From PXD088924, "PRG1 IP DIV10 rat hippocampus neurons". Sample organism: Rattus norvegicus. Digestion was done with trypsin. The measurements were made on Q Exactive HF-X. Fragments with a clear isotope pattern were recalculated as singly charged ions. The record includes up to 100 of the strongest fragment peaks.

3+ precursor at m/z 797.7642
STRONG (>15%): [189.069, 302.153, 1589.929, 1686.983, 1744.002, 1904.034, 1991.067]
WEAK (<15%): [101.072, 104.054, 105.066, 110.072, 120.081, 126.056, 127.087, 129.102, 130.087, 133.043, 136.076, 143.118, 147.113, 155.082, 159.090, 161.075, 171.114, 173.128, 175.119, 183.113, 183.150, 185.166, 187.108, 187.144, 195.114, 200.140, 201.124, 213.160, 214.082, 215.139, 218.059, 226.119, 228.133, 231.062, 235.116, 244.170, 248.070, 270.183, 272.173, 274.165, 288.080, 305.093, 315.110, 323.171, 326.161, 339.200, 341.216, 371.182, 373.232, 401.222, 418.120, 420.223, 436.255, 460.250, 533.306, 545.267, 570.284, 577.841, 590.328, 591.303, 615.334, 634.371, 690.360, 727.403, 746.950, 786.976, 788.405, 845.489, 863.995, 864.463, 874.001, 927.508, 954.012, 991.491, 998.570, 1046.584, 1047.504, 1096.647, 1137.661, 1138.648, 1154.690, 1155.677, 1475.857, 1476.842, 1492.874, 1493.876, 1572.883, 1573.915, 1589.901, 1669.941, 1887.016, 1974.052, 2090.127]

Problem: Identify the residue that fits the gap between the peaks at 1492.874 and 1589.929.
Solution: The gap amounts to 97.055; the matching residue is proline (P) at residue mass 97.053.

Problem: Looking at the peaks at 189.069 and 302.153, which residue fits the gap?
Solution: For a gap of 113.084, the match is leucine or isoleucine (L/I), with residue mass 113.084.

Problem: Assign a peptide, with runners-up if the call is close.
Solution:
1. MGLVSC[+57.0215]GPPPQLPLAQIFGRPR (confidence 99%)

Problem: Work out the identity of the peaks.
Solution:
m/z 1991.067: y18
m/z 1744.002: y16
m/z 302.153: b3
m/z 1686.983: y15
m/z 1589.929: y14
m/z 1904.034: y17
m/z 189.069: b2
m/z 120.081: F immonium
m/z 2090.127: y19
m/z 1137.661: y10-NH3
m/z 1669.941: y15-NH3
m/z 155.082: int(GP)
m/z 272.173: y2
m/z 1154.690: y10
m/z 175.119: y1
m/z 1974.052: y18-NH3
m/z 127.087: int(GP-CO)
m/z 185.166: int(LV-CO)
m/z 101.072: Q immonium
m/z 104.054: M immonium
m/z 315.110: int(C[+57.0215]GP)
m/z 1887.016: y17-NH3
m/z 436.255: int(PPQL)
m/z 187.108: int(VS)
m/z 171.114: int(GL)
m/z 226.119: int(PQ)
m/z 143.118: int(GL-CO)
m/z 305.093: int(SC[+57.0215]G)
m/z 1492.874: y13
m/z 270.183: int(GLV)
m/z 133.043: C(cam) immonium
m/z 218.059: int(C[+57.0215]G)
m/z 401.222: b4
m/z 577.841: y10^2+
m/z 1475.857: y13-NH3
m/z 927.508: y8-NH3
m/z 533.306: int(PPPQL)
m/z 213.160: int(LV)
m/z 420.223: int(PPPQ)
m/z 615.334: y5-NH3
m/z 323.171: int(PPQ)
m/z 195.114: int(PP)
m/z 161.075: a2
m/z 863.995: y16-NH3^2+
m/z 248.070: int(SC[+57.0215])